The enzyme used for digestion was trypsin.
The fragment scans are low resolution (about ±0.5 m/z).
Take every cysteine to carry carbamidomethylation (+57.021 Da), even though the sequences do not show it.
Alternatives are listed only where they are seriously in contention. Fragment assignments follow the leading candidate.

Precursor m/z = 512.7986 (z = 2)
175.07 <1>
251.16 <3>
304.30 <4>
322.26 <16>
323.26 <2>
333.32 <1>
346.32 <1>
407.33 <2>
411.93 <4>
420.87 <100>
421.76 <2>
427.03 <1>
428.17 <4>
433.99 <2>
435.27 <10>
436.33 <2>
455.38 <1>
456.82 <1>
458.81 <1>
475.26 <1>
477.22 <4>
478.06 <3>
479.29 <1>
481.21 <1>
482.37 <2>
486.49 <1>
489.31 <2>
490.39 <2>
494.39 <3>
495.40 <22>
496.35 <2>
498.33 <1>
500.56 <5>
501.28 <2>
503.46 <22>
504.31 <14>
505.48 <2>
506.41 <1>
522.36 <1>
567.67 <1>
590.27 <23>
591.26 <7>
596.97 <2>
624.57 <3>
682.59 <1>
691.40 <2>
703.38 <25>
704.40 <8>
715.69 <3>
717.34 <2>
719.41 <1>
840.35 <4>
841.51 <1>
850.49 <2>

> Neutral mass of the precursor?
Take the m/z, subtract 1.00728, multiply what remains by 2, and you get 1023.583 Da.

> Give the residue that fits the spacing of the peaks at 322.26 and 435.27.
The gap comes to 113.01. The residue that fits is leucine or isoleucine (L/I), residue mass 113.08.

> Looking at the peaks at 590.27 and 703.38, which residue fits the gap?
The observed gap, 113.11, agrees with the residue mass of leucine or isoleucine (L/I), 113.08.

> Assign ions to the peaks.
503.46	y4
590.27	y5
703.38	y6
840.35	y7
420.87	y7²⁺
477.22	y8²⁺
322.26	b3
435.27	b4
304.30	b3-H2O
494.39	a5
436.33	b4 M+1
591.26	y5 M+1
704.40	y6 M+1
841.51	y7 M+1

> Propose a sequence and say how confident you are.
ALHLSNTLR (confidence 99%)

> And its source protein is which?
aldehyde dehydrogenase (NAD(+)) (CGI_10012671, K1QNT7), residues 458 to 466 (other genes whose proteins hold it: 2).

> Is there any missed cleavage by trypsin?
No missed sites.